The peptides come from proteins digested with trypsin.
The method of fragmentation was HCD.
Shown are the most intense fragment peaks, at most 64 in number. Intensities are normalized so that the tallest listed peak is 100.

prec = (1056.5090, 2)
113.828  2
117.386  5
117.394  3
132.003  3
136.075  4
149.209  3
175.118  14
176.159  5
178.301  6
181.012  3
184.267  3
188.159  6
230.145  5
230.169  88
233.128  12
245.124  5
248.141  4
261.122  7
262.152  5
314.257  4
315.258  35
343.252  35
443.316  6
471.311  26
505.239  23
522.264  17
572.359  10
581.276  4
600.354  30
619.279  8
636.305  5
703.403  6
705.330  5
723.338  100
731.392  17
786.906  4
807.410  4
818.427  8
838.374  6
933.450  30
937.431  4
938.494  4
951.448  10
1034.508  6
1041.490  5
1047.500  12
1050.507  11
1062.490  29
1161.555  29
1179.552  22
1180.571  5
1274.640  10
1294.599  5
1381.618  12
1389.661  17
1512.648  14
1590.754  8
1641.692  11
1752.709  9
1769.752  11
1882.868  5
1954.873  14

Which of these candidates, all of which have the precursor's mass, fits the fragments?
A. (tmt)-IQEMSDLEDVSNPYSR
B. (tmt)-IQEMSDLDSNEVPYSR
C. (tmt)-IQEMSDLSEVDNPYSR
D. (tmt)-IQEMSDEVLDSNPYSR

D ((tmt)-IQEMSDEVLDSNPYSR). b and y ions matched: 20 for A, 18 for B, 17 for C and 25 for D.

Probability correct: 0.99
Interpreted peaks: 136.075 is imm. Y, 175.118 is y1, 230.169 is whole tag, 233.128 is int(PY-CO), 245.124 is y2-NH3, 261.122 is int(PY), 262.152 is y2, 315.258 is a1, 343.252 is b1, 443.316 is a2, 471.311 is b2, 505.239 is y4-NH3, 522.264 is y4, 572.359 is a3, 581.276 is y10-H2O++, 600.354 is b3, 619.279 is y5-NH3, 636.305 is y5, 705.330 is y6-H2O, 723.338 is y6, 731.392 is b4, 818.427 is b5, 838.374 is y7, 933.450 is b6, 951.448 is y8, 1047.500 is p-H2O++, 1050.507 is y9, 1062.490 is b7, 1161.555 is b8, 1179.552 is y10, 1274.640 is b9, 1294.599 is y11, 1381.618 is y12, 1389.661 is b10, 1512.648 is y13, 1590.754 is b12, 1641.692 is y14, 1752.709 is y15-NH3, 1769.752 is y15